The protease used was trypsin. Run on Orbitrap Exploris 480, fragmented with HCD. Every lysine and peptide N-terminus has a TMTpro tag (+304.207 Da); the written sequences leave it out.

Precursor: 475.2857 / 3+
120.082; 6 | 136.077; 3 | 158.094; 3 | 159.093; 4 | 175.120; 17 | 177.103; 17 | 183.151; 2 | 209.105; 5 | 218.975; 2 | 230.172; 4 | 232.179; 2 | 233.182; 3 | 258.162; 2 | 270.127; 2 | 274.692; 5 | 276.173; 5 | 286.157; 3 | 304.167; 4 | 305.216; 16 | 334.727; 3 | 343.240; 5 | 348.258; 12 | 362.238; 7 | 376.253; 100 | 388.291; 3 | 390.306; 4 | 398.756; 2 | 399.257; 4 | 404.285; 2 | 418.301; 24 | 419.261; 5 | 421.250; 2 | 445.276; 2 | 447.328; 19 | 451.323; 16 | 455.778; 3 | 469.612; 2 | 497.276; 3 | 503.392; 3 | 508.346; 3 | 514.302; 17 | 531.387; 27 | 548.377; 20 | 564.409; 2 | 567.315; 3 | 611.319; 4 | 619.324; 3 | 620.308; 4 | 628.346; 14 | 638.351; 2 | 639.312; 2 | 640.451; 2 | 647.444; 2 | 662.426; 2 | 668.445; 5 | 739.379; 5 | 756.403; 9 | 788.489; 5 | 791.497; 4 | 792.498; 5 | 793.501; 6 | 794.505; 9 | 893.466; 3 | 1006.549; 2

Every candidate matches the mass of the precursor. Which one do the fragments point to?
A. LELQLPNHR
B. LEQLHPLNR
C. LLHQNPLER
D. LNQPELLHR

LLHQNPLER, labeled C.

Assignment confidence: 99%
Labelled peaks:
y1 +R	175.12
y2 +E	304.17
y4 +PL	514.30
y5 +N	628.35
y6 +Q	756.40
y7 +H	893.47
y8 +L	1006.55
b1 +L	418.30
b2 +L	531.39
b3 +H	668.45
b3++	334.73
b4++ +Q	398.76
b5++ +N	455.78
y1-NH3	158.09
y4-NH3	497.28
y5-NH3	611.32
y6-NH3	739.38
a1	390.31
a2	503.39
a3	640.45
parent-NH3+++	469.61
whole tag	305.22